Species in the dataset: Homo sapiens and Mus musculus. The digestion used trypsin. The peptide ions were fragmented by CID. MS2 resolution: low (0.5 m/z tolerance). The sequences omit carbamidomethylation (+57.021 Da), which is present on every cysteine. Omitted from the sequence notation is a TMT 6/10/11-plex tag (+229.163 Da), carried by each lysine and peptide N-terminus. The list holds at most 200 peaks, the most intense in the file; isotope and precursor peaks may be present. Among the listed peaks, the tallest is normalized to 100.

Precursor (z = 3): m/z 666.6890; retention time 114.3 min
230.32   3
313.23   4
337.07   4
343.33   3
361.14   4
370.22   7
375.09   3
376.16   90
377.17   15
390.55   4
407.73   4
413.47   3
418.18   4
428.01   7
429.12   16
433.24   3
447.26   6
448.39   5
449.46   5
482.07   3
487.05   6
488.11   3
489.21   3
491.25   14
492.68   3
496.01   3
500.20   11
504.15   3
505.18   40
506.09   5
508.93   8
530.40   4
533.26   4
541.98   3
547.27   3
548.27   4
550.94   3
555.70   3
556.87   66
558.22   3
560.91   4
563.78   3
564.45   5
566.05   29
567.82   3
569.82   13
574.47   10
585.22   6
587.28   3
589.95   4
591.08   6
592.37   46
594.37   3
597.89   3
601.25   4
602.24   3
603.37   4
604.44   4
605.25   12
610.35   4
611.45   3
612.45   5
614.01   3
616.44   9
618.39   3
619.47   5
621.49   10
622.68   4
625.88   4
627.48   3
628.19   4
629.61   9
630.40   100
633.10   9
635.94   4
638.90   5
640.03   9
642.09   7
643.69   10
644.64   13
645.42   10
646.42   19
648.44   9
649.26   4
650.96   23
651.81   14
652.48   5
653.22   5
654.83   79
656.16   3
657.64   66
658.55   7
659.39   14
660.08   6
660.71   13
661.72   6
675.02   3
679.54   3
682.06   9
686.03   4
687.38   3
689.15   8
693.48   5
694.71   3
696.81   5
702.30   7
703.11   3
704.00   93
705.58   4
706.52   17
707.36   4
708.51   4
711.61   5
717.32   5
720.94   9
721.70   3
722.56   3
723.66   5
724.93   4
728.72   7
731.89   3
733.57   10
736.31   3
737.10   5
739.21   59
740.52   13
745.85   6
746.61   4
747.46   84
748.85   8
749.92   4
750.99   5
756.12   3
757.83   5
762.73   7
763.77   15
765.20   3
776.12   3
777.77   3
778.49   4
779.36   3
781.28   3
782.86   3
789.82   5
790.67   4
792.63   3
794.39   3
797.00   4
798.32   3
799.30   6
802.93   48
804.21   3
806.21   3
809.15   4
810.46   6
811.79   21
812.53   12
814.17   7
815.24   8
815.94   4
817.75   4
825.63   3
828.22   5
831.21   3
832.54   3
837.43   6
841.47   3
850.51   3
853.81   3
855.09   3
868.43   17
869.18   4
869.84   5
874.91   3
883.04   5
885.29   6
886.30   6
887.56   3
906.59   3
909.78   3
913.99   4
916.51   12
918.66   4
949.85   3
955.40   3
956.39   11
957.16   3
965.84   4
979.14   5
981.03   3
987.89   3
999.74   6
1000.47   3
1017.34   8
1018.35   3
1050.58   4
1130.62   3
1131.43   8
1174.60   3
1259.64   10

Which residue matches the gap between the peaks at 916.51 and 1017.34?
Observed difference: 100.83. Matching residue: threonine (T). Residue mass: 101.05.

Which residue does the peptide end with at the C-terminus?
Lysine, i.e. K.

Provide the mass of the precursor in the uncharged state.
Neutral mass = 3 × (m/z − 1.00728) = 1997.045 Da.

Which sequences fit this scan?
{"DMEPLTTLEFSEK": 0.99}

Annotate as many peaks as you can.
376.16 → y1
505.18 → y2
739.21 → y4
868.43 → y5
491.25 → y6 2+
605.25 → b3
702.30 → b4
815.24 → b5
916.51 → b6
1017.34 → b7
566.05 → b8 2+
1259.64 → b9
630.40 → b9 2+
704.00 → b10 2+
747.46 → b11 2+
811.79 → b12 2+
500.20 → b7-H2O 2+
556.87 → b8-H2O 2+
621.49 → b9-H2O 2+
802.93 → b12-H2O 2+
592.37 → y3 or y8 2+
660.71 → p-H2O 3+
377.17 → y1 iso1
506.09 → y2 iso1
703.11 → b4 iso1
1018.35 → b7 iso1

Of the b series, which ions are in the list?
b3, b4, b5, b6, b7, b8, b9, b10, b11 and b12.

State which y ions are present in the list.
y1, y2, y4, y5 and y6.

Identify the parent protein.
Receptor-type tyrosine-protein phosphatase delta (PTPRD, P23468, Homo sapiens), residues 864 to 876 (other genes whose proteins hold it: 1).